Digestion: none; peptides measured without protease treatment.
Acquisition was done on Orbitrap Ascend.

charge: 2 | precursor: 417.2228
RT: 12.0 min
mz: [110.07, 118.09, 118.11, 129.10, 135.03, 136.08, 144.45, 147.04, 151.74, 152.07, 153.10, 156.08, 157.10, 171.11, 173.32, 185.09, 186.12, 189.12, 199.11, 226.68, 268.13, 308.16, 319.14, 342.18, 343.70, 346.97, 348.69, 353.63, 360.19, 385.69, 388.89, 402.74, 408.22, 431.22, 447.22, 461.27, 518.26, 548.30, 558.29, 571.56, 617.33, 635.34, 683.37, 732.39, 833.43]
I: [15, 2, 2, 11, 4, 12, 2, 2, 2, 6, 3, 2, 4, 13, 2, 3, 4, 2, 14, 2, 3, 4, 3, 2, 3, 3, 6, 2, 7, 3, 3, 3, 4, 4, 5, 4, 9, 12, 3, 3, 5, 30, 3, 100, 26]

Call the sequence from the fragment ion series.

Since the precursor at m/z 417.2228 has charge 2+, its neutral mass is 832.431 Da.

y ions: C-terminus first, starting mass water plus a proton (19.018):
y1 118.09: +99.07 = V
y2 189.12: +71.03 = A
y(n) 461.27: +272.15 = a gap, not read here
y(n) 548.30: +87.03 = S
y(n) 635.34: +87.04 = S
y(n) 732.39: +97.05 = P
Interval from the last y ion to the full peptide (MH+): 101.05 = T

b ions read from the N-terminal end; the starting point is a proton (1.007):
b2 199.11: +198.10 = a mass that would fit P + T
b(n) 558.29: +359.18 = a gap, not read here
End of the b ladder to MH+ - H2O: 257.14 = a mass that would fit E + K, or R + T

b 558.29 plus y 461.27 differs from the neutral mass plus two protons by 185.11 = a mass that would fit G + K
b 558.29 plus y 189.12 differs from the neutral mass plus two protons by 87.04 = S

Putting the steps together: TPSS<185.11>SAV. This is not a full sequence.

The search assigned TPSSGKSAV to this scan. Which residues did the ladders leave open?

185.11: GK, 185.116 by calculation
The peptide's calculated mass is 832.429 Da.

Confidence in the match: confident
Ion assignments: 118.09 is y1+, 157.10 is internal PS-CO, 171.11 is a2+, 185.09 is internal PS, 186.12 is internal GK, 189.12 is y2+, 199.11 is b2+, 268.13 is b3-H2O+, 360.19 is internal SSGK, 408.22 is p-H2O++, 461.27 is y5+, 548.30 is y6+, 558.29 is b6+, 617.33 is y7-H2O+, 635.34 is y7+, 732.39 is y8+, 833.43 is p+